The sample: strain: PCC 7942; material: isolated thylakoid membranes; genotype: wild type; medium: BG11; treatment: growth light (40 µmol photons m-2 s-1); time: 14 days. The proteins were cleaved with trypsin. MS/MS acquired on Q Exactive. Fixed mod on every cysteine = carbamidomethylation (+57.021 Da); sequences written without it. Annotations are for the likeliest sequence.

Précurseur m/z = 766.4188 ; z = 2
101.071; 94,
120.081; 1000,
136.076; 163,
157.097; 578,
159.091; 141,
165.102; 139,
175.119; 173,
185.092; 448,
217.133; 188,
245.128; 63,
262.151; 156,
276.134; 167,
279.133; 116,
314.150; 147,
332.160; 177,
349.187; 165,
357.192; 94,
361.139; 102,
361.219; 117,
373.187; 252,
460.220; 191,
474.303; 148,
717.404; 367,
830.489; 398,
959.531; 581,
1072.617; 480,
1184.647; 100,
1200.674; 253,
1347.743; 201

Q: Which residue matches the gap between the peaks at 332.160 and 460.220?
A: They sit 128.060 apart, and that matches glutamine (Q) (residue mass 128.059).

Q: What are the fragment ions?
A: 175.119 is y1, 262.151 is y2, 361.219 is y3, 474.303 is y4, 717.404 is y6, 830.489 is y7, 959.531 is y8, 1072.617 is y9, 1200.674 is y10, 1347.743 is y11, 185.092 is b2, 332.160 is b3, 460.220 is b4, 245.128 is y2-NH3, 314.150 is b3-H2O, 157.097 is a2, 276.134 is int. FQ, 357.192 is int. LGW, 373.187 is int. PFQ, 101.071 is imm(Q), 120.081 is imm(F), 159.091 is imm(W)

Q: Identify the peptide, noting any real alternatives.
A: SPFQLELGWLVSR (confidence 0.99)